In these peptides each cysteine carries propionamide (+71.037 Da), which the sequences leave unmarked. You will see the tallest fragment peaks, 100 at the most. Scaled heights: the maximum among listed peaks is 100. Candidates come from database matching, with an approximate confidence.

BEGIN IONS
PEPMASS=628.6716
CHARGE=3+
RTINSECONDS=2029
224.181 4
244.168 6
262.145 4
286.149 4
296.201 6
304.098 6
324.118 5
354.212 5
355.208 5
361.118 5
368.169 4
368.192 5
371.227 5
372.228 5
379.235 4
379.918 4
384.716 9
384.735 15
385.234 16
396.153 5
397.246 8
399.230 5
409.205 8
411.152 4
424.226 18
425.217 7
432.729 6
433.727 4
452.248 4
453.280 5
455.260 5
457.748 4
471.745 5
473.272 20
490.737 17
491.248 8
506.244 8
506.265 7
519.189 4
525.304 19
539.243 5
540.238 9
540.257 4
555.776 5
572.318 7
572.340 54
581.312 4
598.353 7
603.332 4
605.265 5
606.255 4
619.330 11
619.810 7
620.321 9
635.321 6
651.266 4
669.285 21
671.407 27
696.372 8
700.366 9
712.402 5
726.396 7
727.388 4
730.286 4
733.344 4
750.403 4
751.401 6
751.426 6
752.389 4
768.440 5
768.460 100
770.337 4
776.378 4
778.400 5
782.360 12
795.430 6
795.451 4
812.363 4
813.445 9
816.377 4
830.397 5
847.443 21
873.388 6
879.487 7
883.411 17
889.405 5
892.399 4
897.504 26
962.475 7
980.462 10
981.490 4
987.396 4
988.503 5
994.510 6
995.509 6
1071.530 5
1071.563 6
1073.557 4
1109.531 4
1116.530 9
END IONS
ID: IKELNNTCEPVVTQPK
Est. probability: 0.99
Next best: nothing close
Theoretical neutral mass: 1882.9822 Da
Precursor error: +5.7 ppm
Explained intensity: 42%
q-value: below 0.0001
Protein match: Heat shock protein 105 kDa (HSPH1, Q92598)
Residues: 789-804
Taxon: Homo sapiens
Precursor neutral mass: 1882.993 Da
Order taken from the database: I1-E3, L4-N5, P15-K16
Peak identities: y(7) = 768.46 | y(5) = 572.34 | y(6) = 671.41 | y(8) = 897.50 | y(4) = 473.27 | int. PVVTQ = 525.30 | y(7)^2 = 384.74 | b(9) = 1116.53 | b(7) = 813.45 | int. PVVT = 397.25 | b(5) = 598.35 | y(8)-18 = 879.49 | y(7)-17 = 751.43 | y(2) = 244.17 | b(7)-18 = 795.43 | y(11)-17^2 = 635.32 | y(9) = 1071.56 | y(3) = 372.23 | y(3)-18 = 354.21 | b(3) = 371.23 | b(6) = 712.40 | y(4)-18 = 455.26 | int. NTCE = 519.19

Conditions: The sample derives from Homo sapiens. The sample: material: cerebral cortex; clinical group: chronic traumatic encephalopathy; extract: sarkosyl-insoluble fraction. The digest was prepared with trypsin. Run on timsTOF Pro.